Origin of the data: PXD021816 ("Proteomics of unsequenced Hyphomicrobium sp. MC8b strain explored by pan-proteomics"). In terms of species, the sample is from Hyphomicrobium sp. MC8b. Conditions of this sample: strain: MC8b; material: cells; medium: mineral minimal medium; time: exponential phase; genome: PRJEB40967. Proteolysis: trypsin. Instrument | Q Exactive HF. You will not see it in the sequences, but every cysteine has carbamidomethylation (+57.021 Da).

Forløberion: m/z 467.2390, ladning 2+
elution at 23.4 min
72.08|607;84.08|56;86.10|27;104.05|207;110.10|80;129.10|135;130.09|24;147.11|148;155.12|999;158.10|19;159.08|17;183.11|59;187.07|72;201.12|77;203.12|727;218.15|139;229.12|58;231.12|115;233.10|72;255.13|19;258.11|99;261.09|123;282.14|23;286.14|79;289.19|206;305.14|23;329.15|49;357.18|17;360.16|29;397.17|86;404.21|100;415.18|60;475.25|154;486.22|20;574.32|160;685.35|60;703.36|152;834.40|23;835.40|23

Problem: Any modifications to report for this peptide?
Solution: Negative.

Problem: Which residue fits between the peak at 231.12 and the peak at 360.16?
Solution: The residue matching the gap of 129.04 is glutamate (E), residue mass 129.04.

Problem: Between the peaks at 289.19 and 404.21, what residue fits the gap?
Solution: The separation is 115.02, consistent with aspartate (D) at residue mass 115.03.

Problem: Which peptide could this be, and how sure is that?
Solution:
* VMEVADAAK (99%)

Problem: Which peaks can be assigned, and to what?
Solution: a2 (203.12), imm. V (72.08), imm. M (104.05), y3 (289.19), y6 (574.32), y5 (475.25), y7 (703.36), y1 (147.11), y2 (218.15), y1-H2O (129.10), int ME (261.09), b2 (231.12), y4 (404.21), int ADA (258.11), int VAD (286.14), y2-NH3 (201.12), int AD (187.07), int ME-CO (233.10), int EVAD (415.18), y7-H2O (685.35), int EV (229.12), imm. K-NH3 (84.08), int ADAA (329.15), b3 (360.16), y1-NH3 (130.09), y8+i (835.40), y8 (834.40), int VADA (357.18), int AD-CO (159.08)